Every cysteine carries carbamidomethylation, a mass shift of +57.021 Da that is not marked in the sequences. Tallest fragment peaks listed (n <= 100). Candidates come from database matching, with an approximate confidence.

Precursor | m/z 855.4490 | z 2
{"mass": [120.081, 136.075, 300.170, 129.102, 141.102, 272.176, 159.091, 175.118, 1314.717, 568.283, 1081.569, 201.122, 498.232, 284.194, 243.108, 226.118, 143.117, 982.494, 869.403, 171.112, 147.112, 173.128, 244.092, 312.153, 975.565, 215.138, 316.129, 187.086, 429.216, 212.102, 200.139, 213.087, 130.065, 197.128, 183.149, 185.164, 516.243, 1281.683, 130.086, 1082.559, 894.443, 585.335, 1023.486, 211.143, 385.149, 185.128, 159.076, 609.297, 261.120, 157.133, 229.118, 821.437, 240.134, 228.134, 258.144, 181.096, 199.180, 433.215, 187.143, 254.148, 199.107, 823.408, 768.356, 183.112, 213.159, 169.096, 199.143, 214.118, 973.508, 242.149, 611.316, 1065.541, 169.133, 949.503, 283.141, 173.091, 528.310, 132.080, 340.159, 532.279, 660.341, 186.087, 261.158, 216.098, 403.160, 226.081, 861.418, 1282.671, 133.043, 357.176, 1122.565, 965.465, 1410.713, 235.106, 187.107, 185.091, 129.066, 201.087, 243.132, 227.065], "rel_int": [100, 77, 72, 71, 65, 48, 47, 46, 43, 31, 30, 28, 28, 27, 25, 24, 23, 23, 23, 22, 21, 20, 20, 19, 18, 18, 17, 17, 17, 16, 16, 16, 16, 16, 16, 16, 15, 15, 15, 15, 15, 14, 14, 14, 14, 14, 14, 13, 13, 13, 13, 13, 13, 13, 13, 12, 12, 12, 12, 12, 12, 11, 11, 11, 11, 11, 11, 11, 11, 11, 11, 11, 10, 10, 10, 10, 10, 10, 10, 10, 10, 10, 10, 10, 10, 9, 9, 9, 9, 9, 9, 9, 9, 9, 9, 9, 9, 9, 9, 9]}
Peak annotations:
* 261.120 = y2 +QN
* 568.283 = y5 +HGI
* 768.356 = y7 +AE
* 869.403 = y8 +T
* 982.494 = y9 +L
* 1081.569 = y10 +V
* 1281.683 = y12 +SI
* 1410.713 = y13 +E
* 300.170 = b2 +IW
* 429.216 = b3 +E
* 516.243 = b4 +S
* 243.108 = y2-18
* 244.092 = y2-17
* 357.176 = y3-17
* 965.465 = y9-17
* 532.279 = y10-18^2+
* 498.232 = b4-18
* 611.316 = b5-18
* 272.176 = a2
* 385.149 = internal-WES-18
* 403.160 = internal-WES
* 159.091 = W immonium
ID: IWESIVLTAEHGIQN
How sure: 99%
PTMs: none; Chemical formula: C77H120N20O24; Calculated monoisotopic mass: 1708.8784 Da; Precursor mass error: +2.9 ppm; Cleavages seen: 9 of 14; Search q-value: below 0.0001; Order not shown by the fragments: I1-W2, A9-E10, H11-I13, Q14-N15

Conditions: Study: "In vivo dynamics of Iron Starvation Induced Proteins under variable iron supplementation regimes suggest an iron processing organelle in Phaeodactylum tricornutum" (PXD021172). Sample organism: Phaeodactylum tricornutum. Proteins were digested with trypsin. Instrument used: Q Exactive Plus.